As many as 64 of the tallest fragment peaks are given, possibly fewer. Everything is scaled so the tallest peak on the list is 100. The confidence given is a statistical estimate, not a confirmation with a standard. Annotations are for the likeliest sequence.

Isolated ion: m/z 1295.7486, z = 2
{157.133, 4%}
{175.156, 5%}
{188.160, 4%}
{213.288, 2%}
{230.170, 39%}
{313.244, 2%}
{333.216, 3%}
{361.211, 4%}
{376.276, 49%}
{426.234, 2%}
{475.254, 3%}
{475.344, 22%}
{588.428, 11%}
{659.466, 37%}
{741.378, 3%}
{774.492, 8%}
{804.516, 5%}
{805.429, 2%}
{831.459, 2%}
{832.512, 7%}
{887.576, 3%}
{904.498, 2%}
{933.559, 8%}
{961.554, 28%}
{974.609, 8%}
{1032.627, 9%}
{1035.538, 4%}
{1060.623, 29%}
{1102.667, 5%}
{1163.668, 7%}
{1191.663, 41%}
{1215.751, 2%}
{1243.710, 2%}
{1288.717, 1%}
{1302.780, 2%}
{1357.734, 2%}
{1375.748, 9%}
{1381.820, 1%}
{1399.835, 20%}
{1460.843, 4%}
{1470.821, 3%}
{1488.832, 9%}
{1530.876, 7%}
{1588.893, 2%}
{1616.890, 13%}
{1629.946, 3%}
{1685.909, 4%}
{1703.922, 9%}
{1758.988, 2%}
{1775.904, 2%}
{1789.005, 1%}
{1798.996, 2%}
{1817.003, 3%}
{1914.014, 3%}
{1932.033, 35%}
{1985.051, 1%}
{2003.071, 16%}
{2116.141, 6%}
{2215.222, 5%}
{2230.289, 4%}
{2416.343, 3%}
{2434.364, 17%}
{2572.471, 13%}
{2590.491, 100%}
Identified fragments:
| m/z | ion |
|---|---|
| 230.170 | cleaved tag |
| 333.216 | a1 |
| 361.211 | b1 |
| 376.276 | y1 |
| 426.234 | int. PSIQ |
| 475.254 | b2 |
| 475.344 | y2 |
| 588.428 | y3 |
| 659.466 | y4 |
| 774.492 | y5 |
| 804.516 | a3 |
| 832.512 | b3 |
| 887.576 | y6 |
| 933.559 | a4 |
| 961.554 | b4 |
| 974.609 | y7 |
| 1032.627 | a5 |
| 1060.623 | b5 |
| 1102.667 | y8 |
| 1163.668 | a6 |
| 1191.663 | b6 |
| 1215.751 | y9 |
| 1288.717 | b7 |
| 1302.780 | y10 |
| 1357.734 | b8-H2O |
| 1375.748 | b8 |
| 1381.820 | y11-H2O |
| 1399.835 | y11 |
| 1460.843 | a9 |
| 1470.821 | b9-H2O |
| 1488.832 | b9 |
| 1530.876 | y12 |
| 1588.893 | a10 |
| 1616.890 | b10 |
| 1629.946 | y13 |
| 1685.909 | b11-H2O |
| 1703.922 | b11 |
| 1758.988 | y14 |
| 1789.005 | a12 |
| 1798.996 | b12-H2O |
| 1817.003 | b12 |
| 1914.014 | b13-H2O |
| 1932.033 | b13 |
| 1985.051 | b14-H2O |
| 2003.071 | b14 |
| 2116.141 | b15 |
| 2215.222 | b16 |
| 2230.289 | y16 |
| 2590.491 | prec |
Best hit: [TMT6plex]-MNK[TMT6plex]EVMPSIQSLDALVK[TMT6plex], very strong
Modified residues: a TMT 6/10/11-plex tag on the N-terminus, a TMT 6/10/11-plex tag on K3 and a TMT 6/10/11-plex tag on K17
Elemental formula: C106[13C]12H203N24[15N]3O32S2
Monoisotopic mass: 2589.4843 Da
Mass error: -0.6 ppm
Intensity explained: 90%
Backbone bonds with an ion: 16 of 16
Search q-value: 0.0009
Observed mass: 2589.483 Da
Residues the ladder does not order: none

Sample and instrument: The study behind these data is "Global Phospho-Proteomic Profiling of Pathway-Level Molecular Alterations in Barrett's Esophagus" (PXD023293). The sample comes from Homo sapiens. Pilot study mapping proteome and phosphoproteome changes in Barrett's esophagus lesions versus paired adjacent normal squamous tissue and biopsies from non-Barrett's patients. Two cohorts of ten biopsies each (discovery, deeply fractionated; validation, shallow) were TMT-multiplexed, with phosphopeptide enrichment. Sample conditions: material: esophageal biopsy; multiplexed: Barrett's esophagus, paired adjacent normal and non-Barrett's control biopsies. enzyme=trypsin. Note that the instrument was Q Exactive HF-X. Where isotope peaks gave a fragment's charge, it was converted to its singly charged m/z.